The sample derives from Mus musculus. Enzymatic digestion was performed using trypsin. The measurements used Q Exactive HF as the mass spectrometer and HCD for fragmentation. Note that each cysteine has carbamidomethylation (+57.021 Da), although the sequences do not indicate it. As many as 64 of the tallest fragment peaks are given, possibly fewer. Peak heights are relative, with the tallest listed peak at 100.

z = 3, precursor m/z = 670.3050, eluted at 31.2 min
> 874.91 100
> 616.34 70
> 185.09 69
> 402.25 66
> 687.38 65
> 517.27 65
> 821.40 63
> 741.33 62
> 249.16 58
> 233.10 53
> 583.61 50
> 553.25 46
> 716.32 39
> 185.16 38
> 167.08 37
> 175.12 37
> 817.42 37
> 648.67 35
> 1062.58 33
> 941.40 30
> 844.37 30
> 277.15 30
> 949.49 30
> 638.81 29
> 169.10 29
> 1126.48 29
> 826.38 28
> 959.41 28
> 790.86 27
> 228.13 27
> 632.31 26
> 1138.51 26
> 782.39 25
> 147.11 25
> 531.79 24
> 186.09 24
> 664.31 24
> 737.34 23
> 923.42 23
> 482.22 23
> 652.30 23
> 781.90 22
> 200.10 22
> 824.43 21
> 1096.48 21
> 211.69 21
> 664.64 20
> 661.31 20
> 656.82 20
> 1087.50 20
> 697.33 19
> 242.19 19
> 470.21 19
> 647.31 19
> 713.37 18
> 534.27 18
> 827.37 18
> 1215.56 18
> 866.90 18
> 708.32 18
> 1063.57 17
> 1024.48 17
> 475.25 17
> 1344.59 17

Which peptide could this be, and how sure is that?
1. EMPAVHEQKDQYAFCR	very strong, 99%

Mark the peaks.
175.12 y1; 233.10 a2; 482.22 y3; 534.27 internal PAVHE; 553.25 y4; 583.61 y14 3+; 647.31 b11 2+; 664.31 precursor-H2O 3+; 664.64 precursor-NH3 3+; 716.32 y5; 741.33 y11 2+; 790.86 y12 2+; 826.38 y13 2+; 844.37 y6; 874.91 y14 2+; 941.40 y7-H2O; 959.41 y7; 1087.50 y8; 1215.56 y9; 1344.59 y10